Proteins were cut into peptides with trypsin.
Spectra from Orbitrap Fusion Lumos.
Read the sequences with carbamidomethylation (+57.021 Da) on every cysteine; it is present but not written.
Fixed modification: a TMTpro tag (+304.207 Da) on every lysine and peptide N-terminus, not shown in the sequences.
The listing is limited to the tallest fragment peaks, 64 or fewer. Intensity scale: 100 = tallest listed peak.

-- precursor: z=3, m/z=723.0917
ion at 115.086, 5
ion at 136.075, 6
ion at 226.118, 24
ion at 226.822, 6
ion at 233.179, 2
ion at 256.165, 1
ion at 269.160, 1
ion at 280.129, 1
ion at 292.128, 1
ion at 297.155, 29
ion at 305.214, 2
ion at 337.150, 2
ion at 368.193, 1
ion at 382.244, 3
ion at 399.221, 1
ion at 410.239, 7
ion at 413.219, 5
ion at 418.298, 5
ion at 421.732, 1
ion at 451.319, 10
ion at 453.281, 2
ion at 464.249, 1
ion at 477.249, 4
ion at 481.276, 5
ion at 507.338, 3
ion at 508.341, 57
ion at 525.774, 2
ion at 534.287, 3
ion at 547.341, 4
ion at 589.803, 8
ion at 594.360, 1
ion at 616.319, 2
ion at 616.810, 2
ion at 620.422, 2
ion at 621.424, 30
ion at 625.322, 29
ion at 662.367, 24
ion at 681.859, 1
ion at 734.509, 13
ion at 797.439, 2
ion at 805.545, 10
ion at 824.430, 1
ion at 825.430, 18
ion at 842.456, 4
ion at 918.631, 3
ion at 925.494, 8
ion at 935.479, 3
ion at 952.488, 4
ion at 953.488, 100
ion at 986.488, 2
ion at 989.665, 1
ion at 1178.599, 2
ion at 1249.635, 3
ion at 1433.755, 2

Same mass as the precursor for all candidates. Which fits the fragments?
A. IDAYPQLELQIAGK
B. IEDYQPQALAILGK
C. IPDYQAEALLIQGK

The peptide is IEDYQPQALAILGK (B). Matched fragment ions of the b and y series: 3 for A, 15 for B and 3 for C.

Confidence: confident, 99%
Annotated peaks: 953.488: b5; 508.341: y2; 621.424: y3; 297.155: int PQA; 226.118: int QP; 662.367: b3; 825.430: b4; 734.509: y4; 451.319: y1; 805.545: y5; 925.494: a5; 410.239: int PQAL; 136.075: Imm-Y; 418.298: b1; 481.276: int PQALA; 547.341: b2; 1249.635: b8; 935.479: b5-H2O; 918.631: y6; 1178.599: b7; 305.214: intact tag; 797.439: a4; 1433.755: b10; 256.165: int ALA; 989.665: y7; 292.128: int YQ; 594.360: int PQALAI